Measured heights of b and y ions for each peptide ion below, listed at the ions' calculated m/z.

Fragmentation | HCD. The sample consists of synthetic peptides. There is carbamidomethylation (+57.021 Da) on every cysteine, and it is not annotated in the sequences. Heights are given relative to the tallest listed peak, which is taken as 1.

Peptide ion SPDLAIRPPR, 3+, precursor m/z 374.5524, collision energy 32
<pre>
175.1190=0.080 "y1"
185.0921=0.070 "b2"
300.1190=0.020 "b3"
319.7085=0.030 "y5^2"
355.2270=0.120 "y6^2"
369.2245=0.140 "y3"
411.7690=0.590 "y7^2"
469.2825=1.000 "y8^2"
474.2691=0.020 "b9^2"
517.8089=0.190 "y9^2"
525.3256=0.010 "y4"
709.4468=0.010 "y6"
</pre>

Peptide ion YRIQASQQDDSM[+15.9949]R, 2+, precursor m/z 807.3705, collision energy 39
<pre>
175.1190=0.980 "y1"
320.1717=0.560 "b2"
322.1544=0.020 "y2"
409.1864=0.280 "y3"
433.2558=0.200 "b3"
488.2540=0.040 "b8^2"
524.2133=0.140 "y4"
561.3143=0.280 "b4"
632.3515=0.300 "b5"
639.2403=0.040 "y5"
719.3835=0.220 "b6"
847.4421=0.260 "b7"
975.5007=0.160 "b8"
982.3895=0.020 "y8"
1053.4265=0.040 "y9"
1090.5276=0.860 "b9"
1205.5546=1.000 "b10"
1292.5865=0.100 "b11"
1294.5692=0.020 "y11"
1450.6703=0.060 "y12"
</pre>

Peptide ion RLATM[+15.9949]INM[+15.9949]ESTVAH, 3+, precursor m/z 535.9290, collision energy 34
<pre>
156.0768=1.000 "y1"
227.1139=0.500 "y2"
270.1924=0.030 "b2"
295.1600=0.110 "b5^2"
326.1823=0.140 "y3"
341.2296=0.110 "b3"
351.7020=0.020 "b6^2"
395.6736=0.030 "y7^2"
408.7234=0.020 "b7^2"
427.2299=0.140 "y4"
442.2773=0.360 "b4"
452.6951=0.030 "y8^2"
482.2411=0.110 "b8^2"
514.2620=0.340 "y5"
589.3126=0.880 "b5"
640.8023=0.020 "b11^2"
643.3046=0.170 "y6"
702.3967=0.190 "b6"
790.3400=0.100 "y7"
816.4396=0.150 "b7"
904.3829=0.060 "y8"
963.4750=0.010 "b8"
</pre>

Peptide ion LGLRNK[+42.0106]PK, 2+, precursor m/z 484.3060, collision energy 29
<pre>
147.1128=0.120 "y1"
171.1128=0.060 "b2"
244.1656=0.740 "y2"
284.1969=0.010 "b3"
362.7269=0.190 "b6^2"
399.2532=0.120 "y6^2"
411.2532=0.090 "b7^2"
414.2711=0.050 "y3"
427.7640=0.340 "y7^2"
440.2980=0.060 "b4"
528.3140=0.080 "y4"
554.3409=0.130 "b5"
684.4152=0.050 "y5"
724.4464=1.000 "b6"
797.4992=0.080 "y6"
854.5207=0.150 "y7"
</pre>

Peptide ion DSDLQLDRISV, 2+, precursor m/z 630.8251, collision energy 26
<pre>
118.0863=0.080 "y1"
203.0663=0.120 "b2"
205.1183=0.500 "y2"
318.0932=0.830 "b3"
318.2024=0.040 "y3"
415.7402=0.030 "y7^2"
431.1772=0.320 "b4"
472.2276=0.170 "b8^2"
474.3035=0.150 "y4"
528.7697=0.040 "b9^2"
559.2358=0.160 "b5"
572.2856=0.140 "b10^2"
589.3304=0.500 "y5"
672.3199=0.090 "b6"
702.4145=1.000 "y6"
830.4730=0.970 "y7"
943.4479=0.260 "b8"
1056.5320=0.470 "b9"
1058.5841=0.130 "y9"
1143.5641=0.110 "b10"
</pre>

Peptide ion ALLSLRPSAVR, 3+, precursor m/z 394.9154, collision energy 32
<pre>
175.1190=0.140 "y1"
185.1284=0.110 "b2"
265.1583=0.010 "y5^2"
343.2088=0.010 "y6^2"
399.7509=0.060 "y7^2"
443.2669=0.500 "y8^2"
499.8089=1.000 "y9^2"
529.3093=0.200 "y5"
556.3510=0.080 "y10^2"
</pre>

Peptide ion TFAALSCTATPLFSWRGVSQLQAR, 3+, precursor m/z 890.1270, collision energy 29
<pre>
175.1190=0.056 "y1"
249.1234=0.417 "b2"
320.1605=0.639 "b3"
391.1976=0.389 "b4"
504.2816=0.111 "b5"
591.3137=0.056 "b6"
644.3495=0.028 "y11^2"
822.9521=0.333 "y14^2"
858.4792=0.083 "y8"
873.4759=0.250 "y15^2"
908.9945=0.333 "y16^2"
959.5183=0.417 "y17^2"
1039.5337=0.500 "y18^2"
1083.0497=1.000 "y19^2"
1139.5917=0.361 "y20^2"
1175.1102=0.222 "y21^2"
1210.6288=0.167 "y22^2"
1212.1124=0.167 "b22^2"
</pre>

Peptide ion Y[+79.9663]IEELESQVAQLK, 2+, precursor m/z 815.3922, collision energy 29
<pre>
147.1128=0.150 "y1"
260.1969=0.220 "y2"
357.1210=0.670 "b2"
388.2554=0.190 "y3"
459.2926=0.500 "y4"
486.1636=0.270 "b3"
558.3610=0.250 "y5"
615.2062=0.410 "b4"
637.3353=0.030 "y11^2"
686.4196=0.150 "y6"
728.2902=0.140 "b5"
773.4516=0.790 "y7"
857.3328=0.090 "b6"
902.4942=1.000 "y8"
944.3649=0.030 "b7"
1015.5782=0.800 "y9"
1072.4235=0.030 "b8"
1144.6208=0.610 "y10"
1171.4918=0.060 "b9"
1242.5289=0.010 "b10"
1273.6635=0.620 "y11"
</pre>

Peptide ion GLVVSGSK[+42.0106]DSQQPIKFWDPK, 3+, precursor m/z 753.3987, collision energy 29
<pre>
147.1128=0.060 "y1"
171.1128=0.200 "b2"
244.1656=1.000 "y2"
270.1812=0.460 "b3"
359.1925=0.040 "y3"
369.2496=0.050 "b4"
456.2816=0.020 "b5"
545.2719=0.030 "y4"
687.3643=0.040 "y11^2"
692.3402=0.060 "y5"
744.8777=0.050 "y12^2"
820.4352=0.050 "y6"
829.9305=0.040 "y13^2"
873.4465=0.070 "y14^2"
901.9572=0.150 "y15^2"
945.4733=0.330 "y16^2"
995.0074=0.140 "y17^2"
1030.5720=0.120 "y8"
1044.5416=0.030 "y18^2"
1373.7212=0.020 "y11"
1488.7482=0.010 "y12"
1745.8857=0.050 "y14"
</pre>

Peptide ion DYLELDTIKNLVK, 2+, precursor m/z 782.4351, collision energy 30
<pre>
147.1128=0.290 "y1"
246.1812=0.150 "y2"
279.0975=1.000 "b2"
359.2653=0.040 "y3"
392.1816=0.430 "b3"
465.7846=0.030 "y8^2"
473.3082=0.150 "y4"
521.2242=0.350 "b4"
522.3266=0.100 "y9^2"
586.8479=0.180 "y10^2"
601.4032=0.200 "y5"
603.3060=0.040 "b10^2"
634.3083=0.070 "b5"
643.3900=0.510 "y11^2"
714.4872=0.110 "y6"
724.9216=0.130 "y12^2"
815.5349=0.260 "y7"
850.3829=0.050 "b7"
930.5618=0.520 "y8"
963.4670=0.050 "b8"
1043.6459=0.530 "y9"
1172.6885=0.440 "y10"
1205.6049=0.110 "b10"
1285.7726=0.150 "y11"
1318.6890=0.110 "b11"
1417.7573=0.060 "b12"
</pre>

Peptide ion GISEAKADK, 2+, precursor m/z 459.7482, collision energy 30
<pre>
147.1128=0.210 "y1"
171.1128=0.260 "b2"
258.1448=0.060 "b3"
262.1397=0.030 "y2"
333.1768=0.090 "y3"
374.6954=0.330 "y7^2"
431.2375=0.030 "y8^2"
461.2718=0.090 "y4"
532.3090=0.220 "y5"
661.3515=0.140 "y6"
748.3835=1.000 "y7"
772.3835=0.050 "b8"
</pre>

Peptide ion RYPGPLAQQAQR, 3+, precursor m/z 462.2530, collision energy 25
<pre>
175.1190=0.100 "y1"
237.6266=0.020 "b4^2"
251.6402=0.010 "y4^2"
286.1530=0.390 "b5^2"
303.1775=0.100 "y2"
315.6695=0.060 "y5^2"
320.1717=0.070 "b2"
342.6950=0.190 "b6^2"
351.1881=0.070 "y6^2"
374.2146=0.390 "y3"
378.2136=0.340 "b7^2"
442.2429=0.070 "b8^2"
456.2565=0.080 "y8^2"
474.2459=1.000 "b4"
502.2732=0.600 "y4"
506.2722=0.070 "b9^2"
533.2936=0.030 "y10^2"
541.7907=0.040 "b10^2"
630.3318=0.530 "y5"
684.3828=0.550 "b6"
701.3689=0.490 "y6"
755.4199=0.300 "b7"
814.4530=0.080 "y7"
883.4785=0.080 "b8"
</pre>

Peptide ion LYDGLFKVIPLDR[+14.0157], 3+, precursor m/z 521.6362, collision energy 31
<pre>
189.1346=0.160 "y1"
257.6528=0.150 "y4^2"
277.1547=0.080 "b2"
304.1616=0.040 "y2"
392.1816=0.020 "b3"
417.2456=0.070 "y3"
427.7766=0.030 "y7^2"
449.2031=0.030 "b4"
501.3108=0.060 "y8^2"
514.2984=1.000 "y4"
557.8528=0.020 "y9^2"
562.2871=0.030 "b5"
586.3635=0.190 "y10^2"
627.3824=0.300 "y5"
643.8770=0.520 "y11^2"
709.3555=0.040 "b6"
725.4086=0.420 "y12^2"
726.4509=0.380 "y6"
837.4505=0.060 "b7"
854.5458=0.150 "y7"
936.5189=0.230 "b8"
1001.6143=0.090 "y8"
1049.6030=0.020 "b9"
</pre>